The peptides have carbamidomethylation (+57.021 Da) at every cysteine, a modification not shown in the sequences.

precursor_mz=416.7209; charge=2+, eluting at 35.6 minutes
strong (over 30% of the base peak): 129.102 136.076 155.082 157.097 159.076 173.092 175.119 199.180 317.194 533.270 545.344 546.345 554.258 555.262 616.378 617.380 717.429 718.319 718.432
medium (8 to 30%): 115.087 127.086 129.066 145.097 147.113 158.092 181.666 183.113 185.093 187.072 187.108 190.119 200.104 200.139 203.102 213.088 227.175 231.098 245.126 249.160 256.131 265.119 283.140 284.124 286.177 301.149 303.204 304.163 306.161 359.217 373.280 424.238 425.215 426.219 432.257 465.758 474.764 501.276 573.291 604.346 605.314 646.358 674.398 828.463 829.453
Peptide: QVVAEMR [0.90]
Elemental formula: C34H61N11O11S; Calculated mass: 831.4273 Da; Precursor error: -0.0 ppm; Matched intensity: 9%; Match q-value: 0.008; From protein: Protein translocase subunit SecE (secE, P9WGN7); Neutral mass: 831.427 Da
Peak labels:
- 175.119: y1+
- 306.161: y2+
- 605.314: y5+
- 158.092: y1-NH3+
- 200.139: a2+
Another precursor seems to contribute: VGAATETALKER (3+, m/z 415.90): b2+ 157.097, y2+ 304.163, y3+ 432.257, y4+ 545.344, y5+ 616.378, y6+ 717.429

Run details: Species of origin: Mycobacterium tuberculosis H37Rv. Peptides were generated by digestion with trypsin. Measurements were performed with Orbitrap Eclipse as the instrument.